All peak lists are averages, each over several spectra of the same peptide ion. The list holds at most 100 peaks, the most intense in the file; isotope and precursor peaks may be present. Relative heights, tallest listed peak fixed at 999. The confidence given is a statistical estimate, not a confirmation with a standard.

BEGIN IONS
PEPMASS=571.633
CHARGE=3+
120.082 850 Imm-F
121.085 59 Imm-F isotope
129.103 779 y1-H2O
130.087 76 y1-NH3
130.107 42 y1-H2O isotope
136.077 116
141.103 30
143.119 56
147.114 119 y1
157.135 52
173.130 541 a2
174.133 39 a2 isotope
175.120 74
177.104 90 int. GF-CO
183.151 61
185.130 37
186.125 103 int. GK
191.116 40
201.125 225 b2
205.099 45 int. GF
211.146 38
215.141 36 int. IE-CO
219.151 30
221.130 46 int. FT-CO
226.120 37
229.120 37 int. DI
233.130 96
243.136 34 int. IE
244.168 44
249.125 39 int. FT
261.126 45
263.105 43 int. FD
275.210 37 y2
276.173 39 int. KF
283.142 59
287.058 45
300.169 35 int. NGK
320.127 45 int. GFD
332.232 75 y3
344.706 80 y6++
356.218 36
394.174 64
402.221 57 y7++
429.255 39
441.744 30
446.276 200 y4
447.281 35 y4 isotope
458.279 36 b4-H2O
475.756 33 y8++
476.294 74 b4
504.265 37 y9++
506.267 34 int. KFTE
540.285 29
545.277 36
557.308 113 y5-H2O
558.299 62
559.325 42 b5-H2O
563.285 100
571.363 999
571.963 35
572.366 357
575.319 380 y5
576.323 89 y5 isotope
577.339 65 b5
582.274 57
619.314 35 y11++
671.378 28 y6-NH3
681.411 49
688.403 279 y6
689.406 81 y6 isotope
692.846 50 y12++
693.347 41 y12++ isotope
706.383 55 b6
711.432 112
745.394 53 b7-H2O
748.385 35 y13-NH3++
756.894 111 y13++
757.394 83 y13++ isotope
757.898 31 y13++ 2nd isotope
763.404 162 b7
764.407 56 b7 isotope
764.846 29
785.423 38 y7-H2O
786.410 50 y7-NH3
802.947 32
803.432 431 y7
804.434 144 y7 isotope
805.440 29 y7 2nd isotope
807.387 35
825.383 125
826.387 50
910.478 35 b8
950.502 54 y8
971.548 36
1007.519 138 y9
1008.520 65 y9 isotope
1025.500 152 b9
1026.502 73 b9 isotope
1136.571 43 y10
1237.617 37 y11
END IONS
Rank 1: SLKFTEGFDIENGKK
Confidence in the match: 99%
Calculated mass: 1711.8781 Da
Explained intensity: 69%
Bond coverage: 13 of 14
Source protein: Glycerophosphodiester phosphodiesterase, periplasmic (glpQ, P09394)
Position in protein: 114-128
Protein's organism: Escherichia coli
Residues the ladder does not order: S1-L2

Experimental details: Organism of origin: Escherichia coli. MS2 fragmentation method: HCD.